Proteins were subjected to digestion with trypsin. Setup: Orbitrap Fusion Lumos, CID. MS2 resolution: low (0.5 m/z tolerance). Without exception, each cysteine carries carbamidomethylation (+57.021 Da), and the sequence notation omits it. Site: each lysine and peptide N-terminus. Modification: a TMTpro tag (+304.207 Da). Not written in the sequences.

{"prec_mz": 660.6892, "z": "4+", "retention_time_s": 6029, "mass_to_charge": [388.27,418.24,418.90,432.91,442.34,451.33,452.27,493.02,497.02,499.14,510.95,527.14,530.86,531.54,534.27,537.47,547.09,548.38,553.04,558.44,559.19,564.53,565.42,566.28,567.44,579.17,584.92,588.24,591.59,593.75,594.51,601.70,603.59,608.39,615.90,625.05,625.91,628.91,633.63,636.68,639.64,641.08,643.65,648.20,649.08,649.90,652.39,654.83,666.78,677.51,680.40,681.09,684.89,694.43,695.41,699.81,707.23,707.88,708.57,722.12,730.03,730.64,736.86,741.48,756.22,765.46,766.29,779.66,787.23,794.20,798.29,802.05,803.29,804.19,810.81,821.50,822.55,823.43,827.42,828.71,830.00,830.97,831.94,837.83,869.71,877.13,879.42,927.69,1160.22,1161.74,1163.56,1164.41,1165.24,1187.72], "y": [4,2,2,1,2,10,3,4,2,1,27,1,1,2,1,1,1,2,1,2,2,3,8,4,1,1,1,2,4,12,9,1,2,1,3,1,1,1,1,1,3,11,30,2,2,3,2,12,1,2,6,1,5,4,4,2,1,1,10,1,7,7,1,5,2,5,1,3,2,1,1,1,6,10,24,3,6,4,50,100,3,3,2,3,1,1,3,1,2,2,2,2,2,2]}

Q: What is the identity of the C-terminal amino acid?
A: That is lysine (K).

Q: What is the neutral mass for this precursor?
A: The m/z less the proton mass (1.00728), all multiplied by 4, is 2638.728 Da.

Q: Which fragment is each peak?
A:
451.33,y1 +K
641.08,y6(2+)
810.81,y9(2+) +PLE
510.95,b4(2+)
615.90,b6(2+) +PL
680.40,b7(2+) +E
730.03,b8(2+) +V
787.23,b9(2+) +N
822.55,b10(2+) +A
452.27,y1 iso1

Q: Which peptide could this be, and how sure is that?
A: LGLKPLEVNAIKK
Match confidence: 99%